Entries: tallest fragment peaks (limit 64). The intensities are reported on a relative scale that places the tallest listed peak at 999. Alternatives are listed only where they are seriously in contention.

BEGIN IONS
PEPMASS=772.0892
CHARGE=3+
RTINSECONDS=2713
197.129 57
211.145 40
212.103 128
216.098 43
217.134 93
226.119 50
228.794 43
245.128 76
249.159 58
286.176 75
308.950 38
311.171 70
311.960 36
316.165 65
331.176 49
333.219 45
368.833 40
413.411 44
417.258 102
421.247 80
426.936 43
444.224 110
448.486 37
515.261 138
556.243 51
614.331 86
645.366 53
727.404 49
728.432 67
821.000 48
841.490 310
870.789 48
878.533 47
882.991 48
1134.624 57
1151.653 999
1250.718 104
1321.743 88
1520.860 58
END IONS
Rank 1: TAIYTPFAQAVPNVPVIDKNR
ID confidence: 0.90
Competing matches: none in contention
Modifications: none
Elemental formula: C106H168N28O30
Precursor error: -1.0 ppm
Share of listed intensity explained: 78%
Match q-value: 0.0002
From protein: Heterodisulfide reductase, subunit A (hdrA-2, Q8KD11)
Peaks accounted for:
197.129 int. VP
212.103 int. PN
217.134 int. PF-CO
245.128 int. PF
286.176 b3
311.171 int. VPN
316.165 int. PFA
417.258 y3
421.247 y7^2
444.224 int. PFAQ
515.261 y4-NH3
614.331 int. PFAQAV
645.366 y5
727.404 y6-NH3
841.490 y7
882.991 y16^2
1134.624 y10-NH3
1151.653 y10
1250.718 y11
1321.743 y12
1520.860 y14

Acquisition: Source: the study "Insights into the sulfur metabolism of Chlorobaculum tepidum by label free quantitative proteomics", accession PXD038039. The sample was taken from Chlorobaculum tepidum TLS. Experimental condition: material: extracellular sulfur globules; time: 20 hours post incubation. The protease here was trypsin. Dissociation method: HCD.